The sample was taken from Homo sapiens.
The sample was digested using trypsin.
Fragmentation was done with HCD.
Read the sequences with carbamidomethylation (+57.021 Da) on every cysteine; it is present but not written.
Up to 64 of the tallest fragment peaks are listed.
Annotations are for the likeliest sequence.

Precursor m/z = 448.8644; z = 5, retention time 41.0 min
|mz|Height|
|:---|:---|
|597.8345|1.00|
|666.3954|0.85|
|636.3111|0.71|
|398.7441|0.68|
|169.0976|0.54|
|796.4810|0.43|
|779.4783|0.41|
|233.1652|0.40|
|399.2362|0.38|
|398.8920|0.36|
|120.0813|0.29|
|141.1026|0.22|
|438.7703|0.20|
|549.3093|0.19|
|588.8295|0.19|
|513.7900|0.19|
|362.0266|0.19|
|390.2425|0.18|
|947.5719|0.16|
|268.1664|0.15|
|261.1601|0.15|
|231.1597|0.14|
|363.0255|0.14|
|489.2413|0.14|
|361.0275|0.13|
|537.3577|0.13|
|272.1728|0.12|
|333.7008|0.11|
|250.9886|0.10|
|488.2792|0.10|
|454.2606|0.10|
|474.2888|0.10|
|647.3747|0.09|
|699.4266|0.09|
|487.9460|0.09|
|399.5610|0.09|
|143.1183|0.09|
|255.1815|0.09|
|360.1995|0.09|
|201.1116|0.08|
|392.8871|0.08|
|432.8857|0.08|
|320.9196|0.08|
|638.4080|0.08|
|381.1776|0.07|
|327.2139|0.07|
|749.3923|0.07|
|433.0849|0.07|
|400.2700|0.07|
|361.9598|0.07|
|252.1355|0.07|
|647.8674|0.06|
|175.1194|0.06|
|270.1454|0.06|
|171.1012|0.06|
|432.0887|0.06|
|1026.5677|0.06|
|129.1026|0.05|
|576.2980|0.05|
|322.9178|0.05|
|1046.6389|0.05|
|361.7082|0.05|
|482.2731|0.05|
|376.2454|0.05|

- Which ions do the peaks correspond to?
  175.1194 [y1 +R] | 272.1728 [y2 +P] | 400.2700 [y3 +K] | 699.4266 [y6 +GNK] | 796.4810 [y7 +P] | 398.7441 [y7++] | 1026.5677 [y9 +TE] | 513.7900 [y9++] | 549.3093 [y10++ +A] | 597.8345 [y11++ +P] | 398.8920 [y11+++] | 647.3747 [y12++ +V] | 487.9460 [y14+++ +PA] | 327.2139 [b3 +GLR] | 537.3577 [b5 +PL] | 666.3954 [b6 +E] | 333.7008 [b6++] | 779.4783 [b7 +L] | 390.2425 [b7++] | 438.7703 [b8++ +P] | 947.5719 [b9 +A] | 474.2888 [b9++] | 1046.6389 [b10 +V] | 454.2606 [y8-H2O++] | 588.8295 [y11-H2O++] | 143.1183 [a2] | 141.1026 [int PA-CO] | 169.0976 [int PA] | 252.1355 [int PAT-H2O] | 268.1664 [int PAV] | 270.1454 [int PAT] | 488.2792 [y14+++ 13C]

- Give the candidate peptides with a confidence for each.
  GLRPLELPAVPATEPGNKKPR 0.99

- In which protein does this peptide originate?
  Spindlin interactor and repressor of chromatin-binding protein (SPINDOC, Q9BUA3), residues 195 to 215.

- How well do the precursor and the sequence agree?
  Taking 448.8633 as the calculated m/z, the error equals +2.5 ppm.

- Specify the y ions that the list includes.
  y1, y2, y3, y6, y7, y9, y10, y11, y12 and y14.

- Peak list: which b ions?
  b3, b5, b6, b7, b8, b9 and b10.